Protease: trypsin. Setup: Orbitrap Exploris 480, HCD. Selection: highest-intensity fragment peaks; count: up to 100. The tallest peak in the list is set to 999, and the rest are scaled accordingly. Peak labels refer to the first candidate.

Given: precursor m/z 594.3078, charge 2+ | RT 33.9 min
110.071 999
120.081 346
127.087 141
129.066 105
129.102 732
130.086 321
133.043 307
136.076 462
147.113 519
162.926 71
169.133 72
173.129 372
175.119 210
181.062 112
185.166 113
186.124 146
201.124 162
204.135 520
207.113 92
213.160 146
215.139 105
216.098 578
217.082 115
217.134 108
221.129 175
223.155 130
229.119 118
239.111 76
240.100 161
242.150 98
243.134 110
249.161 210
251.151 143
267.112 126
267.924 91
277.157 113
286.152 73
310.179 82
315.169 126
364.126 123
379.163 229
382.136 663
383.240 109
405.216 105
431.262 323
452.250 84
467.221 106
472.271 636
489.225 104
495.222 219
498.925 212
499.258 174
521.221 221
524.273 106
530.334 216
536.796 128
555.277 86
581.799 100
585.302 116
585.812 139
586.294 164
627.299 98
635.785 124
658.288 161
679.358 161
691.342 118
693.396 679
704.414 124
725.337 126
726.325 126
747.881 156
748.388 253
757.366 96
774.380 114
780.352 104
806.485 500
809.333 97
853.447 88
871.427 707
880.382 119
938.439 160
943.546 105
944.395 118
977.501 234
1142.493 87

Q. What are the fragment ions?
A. y(1) at 147.113, y(2) at 204.135, y(5) at 431.262, y(6) at 530.334, y(7) at 693.396, y(8) at 806.485, y(9) at 943.546, y(9)^2 at 472.271, y(10)^2 at 536.796, b(3) at 382.136, b(4) at 495.222, b(5) at 658.288, b(6) at 757.366, y(1)-H2O at 129.102, y(1)-NH3 at 130.086, y(2)-H2O at 186.124, b(3)-H2O at 364.126, a(2) at 217.082, parent-H2O^2 at 585.302, imm H at 110.071, imm Y at 136.076

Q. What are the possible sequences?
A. DEHLYVGGLGK
Est. probability: 99%

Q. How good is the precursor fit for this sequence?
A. m/z calculated: 594.3064. Resulting error: +2.4 ppm.